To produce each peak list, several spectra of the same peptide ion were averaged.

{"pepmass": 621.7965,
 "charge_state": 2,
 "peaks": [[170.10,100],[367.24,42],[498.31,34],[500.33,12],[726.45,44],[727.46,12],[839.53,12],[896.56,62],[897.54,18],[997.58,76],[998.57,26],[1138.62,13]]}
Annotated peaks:
367.24: y3 +YGK
498.31: y4 +M
726.45: y6 +VE
839.53: y7 +L
896.56: y8 +G
997.58: y9 +T
500.33: b5-NH3
897.54: y8 isotope
998.57: y9 isotope
Peptide call: NMTGLVEMYGK (99%)
Formula: C53H87N13O17S2
Theoretical neutral mass: 1241.5784 Da
Cleavages seen: 6 of 10
Source protein: Sucrose synthase 1 (SH-1, P04712)
Location: 581-591
Organism: Zea mays

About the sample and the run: In terms of species, the sample is from Zea mays. Tandem mass spectra were obtained by HCD. Fragment m/z values are accurate only to about 0.5.